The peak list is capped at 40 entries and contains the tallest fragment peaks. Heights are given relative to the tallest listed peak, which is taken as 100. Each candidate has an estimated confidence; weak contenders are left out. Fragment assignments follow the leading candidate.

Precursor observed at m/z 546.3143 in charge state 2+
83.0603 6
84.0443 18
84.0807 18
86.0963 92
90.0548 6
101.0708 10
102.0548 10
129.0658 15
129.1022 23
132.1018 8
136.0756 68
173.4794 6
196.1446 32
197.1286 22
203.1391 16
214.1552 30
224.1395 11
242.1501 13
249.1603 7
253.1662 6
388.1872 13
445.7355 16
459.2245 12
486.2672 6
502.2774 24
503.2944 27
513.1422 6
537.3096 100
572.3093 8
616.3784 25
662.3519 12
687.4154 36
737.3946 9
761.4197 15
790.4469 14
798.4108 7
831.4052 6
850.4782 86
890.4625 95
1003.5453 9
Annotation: 132.1018 y1; 503.2944 y4; 616.3784 y5; 687.4154 y6; 850.4782 y7; 242.1501 b2; 486.2672 y4-NH3; 224.1395 b2-H2O; 388.1872 b3-NH3; 459.2245 b4-NH3; 572.3093 b5-NH3; 101.0708 a1; 214.1552 a2; 537.3096 precursor-H2O^2; 84.0443 imm. Q-NH3; 86.0963 imm. L/I; 136.0756 imm. Y
Leading candidate: QIYAIRQSI (confidence 0.99)
Molecular formula: C49H82N14O14
Monoisotopic mass: 1090.6135 Da
Cleavages seen: 5 of 8
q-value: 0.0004
Organism: Homo sapiens
Residues the ladder does not order: Q1-I2, R6-S8
Apparently also in the isolation window: KLYQEVEIA (2+, m/z 546.80): 90.0548 y1; 203.1391 y2; 662.3519 b5; 761.4197 b6; 890.4625 b7; 1003.5453 b8

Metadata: In terms of species, the sample is from Homo sapiens. Conditions of this sample: run type: fraction series; strain: SK-N-MC expressing HLA-A*02:01; material: cells; health: Ewing sarcoma; treatment: interferon gamma; dose: 100 IU/mL; time: 24 h; extract: HLA class I peptides (bb7.2 immunoprecipitation); fraction: 8. Digestion protocol: none (no protease). Instrument: Orbitrap Fusion (fragmentation by HCD).